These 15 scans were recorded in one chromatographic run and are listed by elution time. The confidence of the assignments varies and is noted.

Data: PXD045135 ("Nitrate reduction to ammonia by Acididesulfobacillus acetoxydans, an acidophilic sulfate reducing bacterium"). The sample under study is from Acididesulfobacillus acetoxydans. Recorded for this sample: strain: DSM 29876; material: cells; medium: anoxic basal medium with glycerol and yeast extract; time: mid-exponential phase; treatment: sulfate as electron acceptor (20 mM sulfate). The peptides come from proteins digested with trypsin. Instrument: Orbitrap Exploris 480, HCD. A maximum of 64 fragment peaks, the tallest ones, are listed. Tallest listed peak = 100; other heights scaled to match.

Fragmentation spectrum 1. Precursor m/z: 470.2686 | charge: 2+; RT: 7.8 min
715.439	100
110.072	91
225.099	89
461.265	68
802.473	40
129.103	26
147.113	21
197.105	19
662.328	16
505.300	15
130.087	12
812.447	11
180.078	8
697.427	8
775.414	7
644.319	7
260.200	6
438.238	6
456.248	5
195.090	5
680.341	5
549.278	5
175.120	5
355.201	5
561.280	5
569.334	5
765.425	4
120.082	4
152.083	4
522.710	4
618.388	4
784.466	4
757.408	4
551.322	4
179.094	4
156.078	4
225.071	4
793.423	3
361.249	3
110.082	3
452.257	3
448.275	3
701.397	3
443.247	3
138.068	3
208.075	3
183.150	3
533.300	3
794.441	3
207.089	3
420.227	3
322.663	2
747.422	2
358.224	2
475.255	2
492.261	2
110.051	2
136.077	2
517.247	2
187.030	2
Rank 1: HSPIGSTLK, secure, 99%
Mods: none
Bond coverage: 8 of 8
Neutral mass: 938.523 Da
Order not shown by the fragments: none
Ions assigned: y7 (715.44), imm(H) (110.07), b2 (225.10), prec-H2O++ (461.27), y8 (802.47), y1-H2O (129.10), y1 (147.11), a2 (197.11), b7-H2O (662.33), y5 (505.30), y1-NH3 (130.09), y7-H2O (697.43), b8-H2O (775.41), y2 (260.20), int. PIGST (456.25), b7 (680.34), int. SPIG (355.20), b6-H2O (561.28), int. PIGSTL (569.33), y6 (618.39), y8-H2O (784.47), b8 (793.42), y3 (361.25), y4 (448.28), b2-H2O (207.09), y7++ (358.22), b5 (492.26)

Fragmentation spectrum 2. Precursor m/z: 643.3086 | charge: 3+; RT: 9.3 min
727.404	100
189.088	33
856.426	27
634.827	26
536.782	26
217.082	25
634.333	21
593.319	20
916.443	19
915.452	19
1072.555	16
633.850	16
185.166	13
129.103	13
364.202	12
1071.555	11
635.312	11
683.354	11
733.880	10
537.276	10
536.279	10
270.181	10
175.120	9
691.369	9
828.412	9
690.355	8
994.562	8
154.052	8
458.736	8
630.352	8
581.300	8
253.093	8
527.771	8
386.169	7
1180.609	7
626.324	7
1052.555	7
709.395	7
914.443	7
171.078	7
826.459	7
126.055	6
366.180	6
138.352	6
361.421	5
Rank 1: SEGGMTGQEGPAVPPKEEK, probable, 90%
Mods: none
Bond coverage: 8 of 18
Neutral mass: 1926.904 Da
Order not shown by the fragments: S1-E2, G3-M5, G7-Q8, E9-G10, P11-A12, P15-K19
Ions assigned: y6 (727.40), a2 (189.09), y17++ (856.43), b2 (217.08), y1-H2O (129.10), y6++ (364.20), y13++ (683.35), y14++ (733.88), y9 (994.56), y5 (630.35), y11 (1180.61), y6-H2O (709.40), y7 (826.46)

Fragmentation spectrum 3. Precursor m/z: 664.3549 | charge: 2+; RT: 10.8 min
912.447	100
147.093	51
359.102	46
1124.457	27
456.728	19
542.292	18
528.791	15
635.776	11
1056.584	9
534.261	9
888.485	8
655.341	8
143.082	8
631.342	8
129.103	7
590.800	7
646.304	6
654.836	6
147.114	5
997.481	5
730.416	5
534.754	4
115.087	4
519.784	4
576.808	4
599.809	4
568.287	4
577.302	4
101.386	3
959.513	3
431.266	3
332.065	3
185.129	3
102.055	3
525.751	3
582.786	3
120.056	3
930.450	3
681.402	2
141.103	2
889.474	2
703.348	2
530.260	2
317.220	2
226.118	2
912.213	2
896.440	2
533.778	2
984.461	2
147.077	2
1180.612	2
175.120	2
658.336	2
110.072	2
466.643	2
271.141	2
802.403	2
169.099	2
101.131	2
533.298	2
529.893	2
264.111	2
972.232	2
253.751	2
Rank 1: AAEPAGTVGAGVEAK, probable, 90%; else KDMRDHLNGIK via the M+1 peak, outside chance, 5%
The fragments do not clearly separate these candidates.
Mods: none
Bond coverage: 7 of 14
Neutral mass: 1326.695 Da
Order not shown by the fragments: G6-T7, G9-A14
Ions assigned, taking the likeliest candidate: y12++ (528.79), y12 (1056.58), y10 (888.49), prec-H2O++ (655.34), b2 (143.08), y7 (631.34), y1-H2O (129.10), y1 (147.11), y8 (730.42), a2 (115.09), y12-H2O++ (519.78), y11 (959.51), imm(E) (102.06)

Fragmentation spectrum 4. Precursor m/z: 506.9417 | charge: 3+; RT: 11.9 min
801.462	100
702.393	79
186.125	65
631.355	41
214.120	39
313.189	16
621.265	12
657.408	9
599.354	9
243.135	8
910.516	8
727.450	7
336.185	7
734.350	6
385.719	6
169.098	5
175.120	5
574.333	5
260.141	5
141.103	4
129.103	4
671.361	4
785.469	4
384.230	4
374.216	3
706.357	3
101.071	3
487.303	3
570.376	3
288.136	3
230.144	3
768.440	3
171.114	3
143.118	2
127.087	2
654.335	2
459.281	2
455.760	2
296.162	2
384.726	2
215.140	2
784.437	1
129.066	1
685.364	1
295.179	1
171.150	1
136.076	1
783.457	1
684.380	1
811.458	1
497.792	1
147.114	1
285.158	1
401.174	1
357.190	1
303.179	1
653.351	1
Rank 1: not identified
Neutral mass: 1517.803 Da
A peptide near this m/z would explain some peaks: NVVAGSLAQR, 2+, precursor 507.79. Ions: y1 (175.12), b2 (214.12), y2 (303.18), b3 (313.19), y3 (374.22), y5 (574.33), y6 (631.36), y7 (702.39), y8 (801.46)

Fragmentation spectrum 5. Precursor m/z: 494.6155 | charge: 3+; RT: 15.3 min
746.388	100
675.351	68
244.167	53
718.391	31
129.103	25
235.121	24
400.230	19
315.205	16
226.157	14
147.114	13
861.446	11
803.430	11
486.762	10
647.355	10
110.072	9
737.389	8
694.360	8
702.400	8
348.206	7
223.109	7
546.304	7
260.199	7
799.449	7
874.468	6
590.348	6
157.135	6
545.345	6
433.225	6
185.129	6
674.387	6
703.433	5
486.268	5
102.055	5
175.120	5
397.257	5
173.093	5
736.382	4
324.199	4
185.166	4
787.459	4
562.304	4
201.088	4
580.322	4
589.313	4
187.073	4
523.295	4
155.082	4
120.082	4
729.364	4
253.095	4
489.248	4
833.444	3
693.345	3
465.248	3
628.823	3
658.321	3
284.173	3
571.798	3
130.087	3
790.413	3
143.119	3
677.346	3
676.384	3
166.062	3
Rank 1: VLHDPLLNGPAAHK, probable, 90%
Mods: none
Bond coverage: 7 of 13
Neutral mass: 1480.825 Da
Order not shown by the fragments: V1-D4, P10-A12
Ions assigned: y1-H2O (129.10), y1 (147.11), imm(H) (110.07), y7 (694.36), a2 (185.17), b5 (562.30), y6 (580.32), y5 (523.30), b4 (465.25), y2 (284.17), y1-NH3 (130.09), y7-NH3 (677.35)
Probable second peptide in the scan: RFEIEAPK, 2+, precursor 495.28. Ions: y2 (244.17), y3 (315.21), b3 (433.23), b4 (546.30), b5 (675.35), b6 (746.39), y7 (833.44)

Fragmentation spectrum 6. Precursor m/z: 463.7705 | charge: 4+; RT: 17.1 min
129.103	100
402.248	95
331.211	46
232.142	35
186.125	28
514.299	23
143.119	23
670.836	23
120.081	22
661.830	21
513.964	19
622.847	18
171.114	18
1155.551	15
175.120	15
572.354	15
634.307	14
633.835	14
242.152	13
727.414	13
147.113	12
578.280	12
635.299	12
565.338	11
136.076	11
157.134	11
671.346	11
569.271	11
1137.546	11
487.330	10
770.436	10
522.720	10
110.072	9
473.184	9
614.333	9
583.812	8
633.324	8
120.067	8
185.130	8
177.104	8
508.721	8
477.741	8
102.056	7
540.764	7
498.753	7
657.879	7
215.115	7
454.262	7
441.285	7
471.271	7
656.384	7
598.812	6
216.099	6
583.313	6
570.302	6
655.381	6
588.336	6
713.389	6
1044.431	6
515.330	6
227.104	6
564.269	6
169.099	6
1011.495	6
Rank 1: KAGLAPQMRPDTVAVAVK, probable, 90%
Mods: none
Bond coverage: 6 of 17
Neutral mass: 1851.053 Da
Order not shown by the fragments: K1-A5, Q7-D11, A14-V17
Ions assigned: y1-H2O (129.10), b3-H2O++ (120.08), b12++ (633.84), y1 (147.11), y5 (487.33), b11++ iso1 (583.81), y12++ (657.88), b5 (441.29), y13+++ (471.27), b11++ (583.31)
Probable second peptide in the scan: GKPEYVHTLNGSGLAVGR, 4+, precursor 464.50. Ions: y1 (175.12), b2 (186.13), y2 (232.14), y3 (331.21), y4 (402.25), y5 (515.33), y6 (572.35)

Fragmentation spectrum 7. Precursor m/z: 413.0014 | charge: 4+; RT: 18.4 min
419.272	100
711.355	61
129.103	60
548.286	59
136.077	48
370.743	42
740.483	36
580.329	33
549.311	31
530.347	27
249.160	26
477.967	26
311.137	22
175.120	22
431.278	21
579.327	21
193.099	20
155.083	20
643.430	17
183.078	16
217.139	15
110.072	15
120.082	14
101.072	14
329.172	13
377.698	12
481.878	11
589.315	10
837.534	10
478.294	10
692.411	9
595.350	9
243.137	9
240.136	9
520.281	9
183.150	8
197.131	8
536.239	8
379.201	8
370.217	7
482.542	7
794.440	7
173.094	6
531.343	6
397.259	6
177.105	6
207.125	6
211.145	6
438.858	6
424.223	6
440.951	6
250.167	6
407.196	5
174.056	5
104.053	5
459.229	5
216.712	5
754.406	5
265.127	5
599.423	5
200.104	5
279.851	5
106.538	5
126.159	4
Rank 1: EAQLEKLPPLVQKR, secure, 99%
Mods: none
Bond coverage: 7 of 13
Neutral mass: 1647.976 Da
Order not shown by the fragments: E1-Q3, L4-L7, Q12-K13
Ions assigned: y7++ (419.27), y6++ (370.74), y6 (740.48), y4 (530.35), b3-H2O (311.14), y1 (175.12), y3 (431.28), y5 (643.43), b2-H2O (183.08), imm(Q) (101.07), y7 (837.53), b7-H2O (794.44), a2 (173.09), y9-NH3++ (531.34), b4-H2O (424.22), y11+++ (440.95), y7+++ (279.85)

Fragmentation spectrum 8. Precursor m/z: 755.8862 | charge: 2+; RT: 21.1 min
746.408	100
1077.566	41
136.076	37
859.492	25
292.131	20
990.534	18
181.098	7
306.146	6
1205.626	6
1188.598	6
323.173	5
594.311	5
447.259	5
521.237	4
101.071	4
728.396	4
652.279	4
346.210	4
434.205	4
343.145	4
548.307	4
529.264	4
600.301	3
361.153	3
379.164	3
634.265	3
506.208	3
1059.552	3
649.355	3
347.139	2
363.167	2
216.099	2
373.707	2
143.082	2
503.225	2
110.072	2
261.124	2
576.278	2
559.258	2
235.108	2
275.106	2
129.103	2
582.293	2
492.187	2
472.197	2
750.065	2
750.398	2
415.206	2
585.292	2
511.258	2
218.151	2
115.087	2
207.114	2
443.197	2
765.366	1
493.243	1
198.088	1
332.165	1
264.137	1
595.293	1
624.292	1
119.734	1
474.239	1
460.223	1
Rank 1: AAYQSMIPTTTGAAK, secure, 99%
Mods: none
Bond coverage: 11 of 14
Neutral mass: 1509.758 Da
Order not shown by the fragments: G12-A13, A14-K15
Ions assigned: y8 (746.41), y11 (1077.57), imm(Y) (136.08), y9 (859.49), int. YQ (292.13), y10 (990.53), b3 (306.15), y12 (1205.63), y12-NH3 (1188.60), y12-H2O++ (594.31), y5 (447.26), b5 (521.24), imm(Q) (101.07), y8-H2O (728.40), b6 (652.28), y4 (346.21), b4 (434.21), y6 (548.31), int. PTTTGA (529.26), int. YQS-H2O (361.15), int. YQS (379.16), b6-H2O (634.27), y11-H2O (1059.55), y7 (649.36), int. QSM (347.14), int. AYQ (363.17), int. QS (216.10), y8++ (373.71), b2 (143.08), b5-H2O (503.23), int. AY (235.11), y1-H2O (129.10), y2 (218.15), a2 (115.09), int. AY-CO (207.11), b7 (765.37), a5 (493.24), int. QS-H2O (198.09), int. SMI (332.17), int. YQ-CO (264.14), int. QSMI (460.22)

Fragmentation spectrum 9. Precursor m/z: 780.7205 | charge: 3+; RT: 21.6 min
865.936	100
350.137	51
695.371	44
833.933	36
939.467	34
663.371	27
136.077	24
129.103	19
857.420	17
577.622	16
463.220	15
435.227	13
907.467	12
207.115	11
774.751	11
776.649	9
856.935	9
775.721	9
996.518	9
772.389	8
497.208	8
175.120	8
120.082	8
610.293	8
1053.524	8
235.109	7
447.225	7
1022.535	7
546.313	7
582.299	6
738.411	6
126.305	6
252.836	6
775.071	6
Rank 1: YADLFPEDPM[Oxidation]KEVKDAGSRR, probable, 90%
Mods: oxidation on M10
Bond coverage: 7 of 19
Neutral mass: 2339.140 Da
Order not shown by the fragments: Y1-A2, P6-D8, P9-D15, A16-R19
Ions assigned: y15++ (865.94), b3 (350.14), y12++ (695.37), y15-CH4SO++ (833.93), y16++ (939.47), y12-CH4SO++ (663.37), imm(Y) (136.08), y15-NH3++ (857.42), b4 (463.22), a4 (435.23), y16-CH4SO++ (907.47), a2 (207.12), y15-H2O++ (856.94), y1 (175.12), imm(F) (120.08), b5 (610.29), y18++ (1053.52), b2 (235.11), int. ADLF (447.23), y5 (546.31), a5 (582.30)

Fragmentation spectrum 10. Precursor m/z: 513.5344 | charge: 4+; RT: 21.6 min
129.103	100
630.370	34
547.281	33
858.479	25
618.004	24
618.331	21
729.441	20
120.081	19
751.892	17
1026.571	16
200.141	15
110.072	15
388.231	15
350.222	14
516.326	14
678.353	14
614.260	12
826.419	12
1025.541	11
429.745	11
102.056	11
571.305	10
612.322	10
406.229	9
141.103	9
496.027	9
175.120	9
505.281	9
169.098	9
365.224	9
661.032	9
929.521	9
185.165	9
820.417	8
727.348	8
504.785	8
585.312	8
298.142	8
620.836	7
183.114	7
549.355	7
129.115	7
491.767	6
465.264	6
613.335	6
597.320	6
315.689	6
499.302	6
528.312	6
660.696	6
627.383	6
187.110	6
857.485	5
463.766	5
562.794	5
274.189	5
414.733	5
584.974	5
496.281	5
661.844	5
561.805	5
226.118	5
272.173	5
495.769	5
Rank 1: AKVIHFDVDPAEVNKNVR, secure, 99%
Mods: none
Bond coverage: 17 of 17
Neutral mass: 2050.108 Da
Order not shown by the fragments: none
Ions assigned: y5 (630.37), y14+++ (547.28), y7 (858.48), y16+++ (618.00), y6 (729.44), imm(F) (120.08), y13++ (751.89), y9 (1026.57), b2 (200.14), imm(H) (110.07), y3 (388.23), int. VIH (350.22), y4 (516.33), y12++ (678.35), b9 (1025.54), y7++ (429.75), imm(E) (102.06), y10++ (571.31), y11-NH3++ (612.32), b7++ (406.23), b3-H2O++ (141.10), y1 (175.12), y9-NH3++ (505.28), int. PA (169.10), y6++ (365.22), y17+++ iso1 (661.03), y8 (929.52), y14++ (820.42), y9-H2O++ (504.79), y15+++ iso1 (585.31), int. PAE (298.14), y11++ (620.84), b2-NH3 (183.11), b5 (549.36), imm(R) (129.12), y8++ (465.26), b11++ (597.32), y5++ (315.69), y4-NH3 (499.30), y17+++ (660.70), y10-NH3++ (562.79), y2 (274.19), y15+++ (584.97), b12++ (661.84), b10++ (561.81)

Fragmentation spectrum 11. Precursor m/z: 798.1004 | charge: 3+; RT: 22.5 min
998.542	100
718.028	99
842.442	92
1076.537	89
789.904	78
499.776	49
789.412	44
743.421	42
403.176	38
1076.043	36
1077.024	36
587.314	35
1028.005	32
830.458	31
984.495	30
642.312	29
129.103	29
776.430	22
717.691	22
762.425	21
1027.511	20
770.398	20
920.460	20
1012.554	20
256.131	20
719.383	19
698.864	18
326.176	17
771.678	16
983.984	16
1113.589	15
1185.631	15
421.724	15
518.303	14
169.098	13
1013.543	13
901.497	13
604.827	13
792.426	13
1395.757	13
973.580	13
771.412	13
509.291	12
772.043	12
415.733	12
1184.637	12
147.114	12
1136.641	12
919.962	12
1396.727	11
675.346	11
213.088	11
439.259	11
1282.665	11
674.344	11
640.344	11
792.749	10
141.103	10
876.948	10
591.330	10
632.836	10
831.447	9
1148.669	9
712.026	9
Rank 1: RMDPAAKPDLLATGLPASPGAASGK, probable, 90%
Mods: none
Bond coverage: 11 of 24
Neutral mass: 2391.279 Da
Order not shown by the fragments: R1-D3, P4-A6, P8-L11, P16-A17, P19-G24
Ions assigned: y10 (842.44), b3 (403.18), y7 (587.31), b6 (642.31), y1-H2O (129.10), b7 (770.40), y12 (1012.55), int. PAS (256.13), b14++ (719.38), y13 (1113.59), y14 iso1 (1185.63), y10++ (421.72), b11++ (604.83), prec-NH3+++ (792.43), y14 (1184.64), y1 (147.11), int. PDLL (439.26), y8 (674.34), b12++ (640.34)

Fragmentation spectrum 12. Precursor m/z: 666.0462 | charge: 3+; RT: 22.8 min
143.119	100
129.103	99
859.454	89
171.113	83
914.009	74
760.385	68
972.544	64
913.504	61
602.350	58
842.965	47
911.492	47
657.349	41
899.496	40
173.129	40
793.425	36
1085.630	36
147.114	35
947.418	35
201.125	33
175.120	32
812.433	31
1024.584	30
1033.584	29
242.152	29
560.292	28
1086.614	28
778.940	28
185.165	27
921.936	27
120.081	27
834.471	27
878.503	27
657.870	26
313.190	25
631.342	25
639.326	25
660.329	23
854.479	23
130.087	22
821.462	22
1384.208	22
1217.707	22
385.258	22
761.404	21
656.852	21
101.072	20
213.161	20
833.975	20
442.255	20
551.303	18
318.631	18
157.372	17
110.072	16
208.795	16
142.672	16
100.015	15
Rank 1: AVAAQGADKVILVENEQLK, secure, 99%
Mods: none
Bond coverage: 10 of 18
Neutral mass: 1995.117 Da
Order not shown by the fragments: A1-V2, Q5-K9, N15-L18
Ions assigned: a2 (143.12), y1-H2O (129.10), y7 (859.45), b2 (171.11), y17++ iso1 (914.01), y6 (760.39), y8 (972.54), y17++ (913.50), b10 (911.49), y9 (1085.63), y1 (147.11), b9 (812.43), b11 (1024.58), b3 (242.15), b4 (313.19), y5 (631.34), y1-NH3 (130.09), imm(Q) (101.07), b7-H2O (551.30)

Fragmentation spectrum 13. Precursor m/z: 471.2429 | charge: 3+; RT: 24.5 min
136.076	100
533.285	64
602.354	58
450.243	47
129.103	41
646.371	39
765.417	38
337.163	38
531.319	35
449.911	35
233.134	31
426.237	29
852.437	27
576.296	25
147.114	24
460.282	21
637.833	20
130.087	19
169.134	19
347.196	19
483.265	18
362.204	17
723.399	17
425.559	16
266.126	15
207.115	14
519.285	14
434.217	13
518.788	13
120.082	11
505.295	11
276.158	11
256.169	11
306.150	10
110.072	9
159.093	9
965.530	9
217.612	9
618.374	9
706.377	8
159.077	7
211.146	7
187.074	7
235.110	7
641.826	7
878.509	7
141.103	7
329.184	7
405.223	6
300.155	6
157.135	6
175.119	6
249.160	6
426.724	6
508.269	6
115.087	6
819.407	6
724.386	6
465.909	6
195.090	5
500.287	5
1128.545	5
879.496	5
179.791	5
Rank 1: M[Oxidation]IDALEYRAWK, secure, 99%
Mods: oxidation on M1
Bond coverage: 6 of 10
Neutral mass: 1410.707 Da
Order not shown by the fragments: M1-I2, Y7-W10
Ions assigned: imm(Y) (136.08), prec-CH4SO+++ iso1 (450.24), y1-H2O (129.10), prec-CH4SO+++ (449.91), a2 (233.13), y6 (852.44), y9++ (576.30), y1 (147.11), y1-NH3 (130.09), y7++ (483.27), y5++ (362.20), y5 (723.40), y8++ iso1 (519.29), y8++ (518.79), imm(W) (159.09), y7 (965.53), y5-NH3 (706.38), int. IDA (300.16), y6++ (426.72)
Probable second peptide in the scan: GHAAPVLYAALAEK, 3+, precursor 470.93. Ions: b2 (195.09), b3 (266.13), y2 (276.16), b4 (337.16), y3 (347.20), b5 (434.22), y4 (460.28), y5 (531.32), b6 (533.29), y6 (602.35), b7 (646.37), y7 (765.42), y8 (878.51)

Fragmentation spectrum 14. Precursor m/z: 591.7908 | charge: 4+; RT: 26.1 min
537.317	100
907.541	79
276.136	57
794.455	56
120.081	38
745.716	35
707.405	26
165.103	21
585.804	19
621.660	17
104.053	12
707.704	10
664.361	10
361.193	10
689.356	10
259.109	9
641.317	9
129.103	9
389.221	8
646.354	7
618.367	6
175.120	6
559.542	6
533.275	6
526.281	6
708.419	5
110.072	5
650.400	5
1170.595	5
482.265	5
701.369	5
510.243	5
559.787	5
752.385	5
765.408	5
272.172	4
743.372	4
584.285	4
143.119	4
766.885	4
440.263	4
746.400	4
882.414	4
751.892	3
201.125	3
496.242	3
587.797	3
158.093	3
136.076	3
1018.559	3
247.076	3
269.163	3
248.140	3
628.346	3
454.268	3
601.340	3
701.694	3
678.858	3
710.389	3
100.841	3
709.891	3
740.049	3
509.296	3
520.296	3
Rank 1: NAYNITAMSVEPEDFHKEIR, uncertain, 60%; else something unlisted, uncertain, 40%
Neutral mass: 2363.134 Da
Ions assigned: imm(F) (120.08), y9++ (585.80), imm(M) (104.05), y10-H2O++ (641.32), y1 (175.12), imm(H) (110.07), y9 (1170.60), y12++ (743.37), a2 (158.09), imm(Y) (136.08)
Probable second peptide in the scan: FQLSGIPPAPR, 2+, precursor 591.84. Ions: y2 (272.17), b2 (276.14), b3 (389.22), y4 (440.26), b5 (533.28), y5 (537.32), b6 (646.35), y6 (650.40), y8 (794.46), y9 (907.54)

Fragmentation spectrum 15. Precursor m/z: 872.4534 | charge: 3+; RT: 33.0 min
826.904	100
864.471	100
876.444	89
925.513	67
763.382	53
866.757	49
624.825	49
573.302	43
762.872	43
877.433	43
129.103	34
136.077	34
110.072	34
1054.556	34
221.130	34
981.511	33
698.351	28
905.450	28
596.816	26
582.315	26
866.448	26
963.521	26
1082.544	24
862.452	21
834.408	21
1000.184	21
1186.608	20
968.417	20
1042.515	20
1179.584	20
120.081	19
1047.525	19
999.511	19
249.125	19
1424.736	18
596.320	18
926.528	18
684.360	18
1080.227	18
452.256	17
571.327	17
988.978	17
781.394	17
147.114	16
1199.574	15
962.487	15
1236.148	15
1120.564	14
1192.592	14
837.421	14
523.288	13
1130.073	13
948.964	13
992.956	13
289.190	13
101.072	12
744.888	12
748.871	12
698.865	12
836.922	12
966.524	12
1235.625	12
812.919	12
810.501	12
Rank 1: VGAIREALDEHGFEQVPIMAYAAK, secure, 99%
Mods: none
Bond coverage: 14 of 23
Neutral mass: 2614.338 Da
Order not shown by the fragments: V1-D9, P17-I18
Ions assigned: b15++ (826.90), y8 (864.47), b16++ (876.44), b9 (925.51), prec-NH3+++ (866.76), b12++ (624.83), b14++ (762.87), a2 (129.10), imm(Y) (136.08), imm(H) (110.07), b10 (1054.56), b18++ (981.51), b13++ (698.35), prec-H2O+++ (866.45), y9 (963.52), b20++ (1082.54), imm(F) (120.08), y13 (1424.74), b11++ (596.32), y12++ (684.36), y4 (452.26), y14++ (781.39), y1 (147.11), b22++ (1199.57), y15-H2O++ iso1 (837.42), y5 (523.29), y3 (289.19), imm(Q) (101.07), y15-H2O++ (836.92)